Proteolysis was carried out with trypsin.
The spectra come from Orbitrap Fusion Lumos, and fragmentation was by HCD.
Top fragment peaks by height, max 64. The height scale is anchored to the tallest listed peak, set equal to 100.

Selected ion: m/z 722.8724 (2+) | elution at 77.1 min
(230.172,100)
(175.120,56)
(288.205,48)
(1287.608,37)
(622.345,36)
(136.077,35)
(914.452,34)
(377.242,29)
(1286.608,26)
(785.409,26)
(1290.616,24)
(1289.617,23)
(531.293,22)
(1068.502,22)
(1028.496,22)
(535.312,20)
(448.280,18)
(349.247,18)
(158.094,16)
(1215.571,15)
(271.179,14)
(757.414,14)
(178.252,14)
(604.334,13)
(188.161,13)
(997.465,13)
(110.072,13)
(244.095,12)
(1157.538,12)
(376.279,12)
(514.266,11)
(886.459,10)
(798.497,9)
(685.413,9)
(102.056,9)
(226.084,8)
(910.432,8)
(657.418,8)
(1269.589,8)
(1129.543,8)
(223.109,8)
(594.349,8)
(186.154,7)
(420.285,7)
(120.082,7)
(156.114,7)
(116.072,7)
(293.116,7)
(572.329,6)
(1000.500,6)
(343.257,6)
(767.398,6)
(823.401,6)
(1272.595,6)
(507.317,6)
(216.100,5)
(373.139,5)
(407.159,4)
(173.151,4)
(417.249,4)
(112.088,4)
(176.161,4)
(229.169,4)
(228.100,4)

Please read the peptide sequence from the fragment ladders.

From precursor m/z 722.8724 and charge 2+, the neutral mass comes to 1443.730 Da.

The y series is read from the C-terminus and starts from water plus a proton (19.018):
y1 175.120: +156.102 = R
y2 288.205: +113.085 = L/I
y3 417.249: +129.044 = E
y4 531.293: +114.044 = N
y6 823.401: +292.108 = perhaps E + Y (order unknown)
y7 910.432: +87.031 = S
y8 997.465: +87.033 = S
y9 1068.502: +71.037 = A
What is left from the last y ion to MH+: 376.24 = F with the terminal +229.16

b ions, from the N-terminus, starting at a proton (1.007):
b1 377.242: +376.235 = F with the terminal +229.16
b2 448.280: +71.038 = A
b3 535.312: +87.032 = S
b4 622.345: +87.033 = S
b5 785.409: +163.064 = Y
b6 914.452: +129.043 = E
b7 1028.496: +114.044 = N
b8 1157.538: +129.042 = E
MH+ - H2O - last b ion: 269.19 = perhaps L/I + R (order unknown)

The match is the peptide [+229.1629]-FASSYENELR. Its calculated mass is 1443.720 Da. Telling L from I takes more than these masses.

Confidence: 99%
Assigned peaks: imm. E at 102.056, imm. R-NH3 at 112.088, imm. F at 120.082, imm. Y at 136.077, y1-NH3 at 158.094, y1 at 175.120, internal EN-CO at 216.100, internal EN-H2O at 226.084, cleaved tag at 230.172, internal EN at 244.095, y2-NH3 at 271.179, y2 at 288.205, internal YE at 293.116, a1 at 349.247, internal ENE at 373.139, b1 at 377.242, internal YEN at 407.159, y3 at 417.249, a2 at 420.285, b2 at 448.280, a3 at 507.317, y4-NH3 at 514.266, y4 at 531.293, b3 at 535.312, a4 at 594.349, b4-H2O at 604.334, b4 at 622.345, a5 at 757.414, b5-H2O at 767.398, b5 at 785.409, y6 at 823.401, a6 at 886.459, y7 at 910.432, b6 at 914.452, y8 at 997.465, a7 at 1000.500, b7 at 1028.496, y9 at 1068.502, a8 at 1129.543, b8 at 1157.538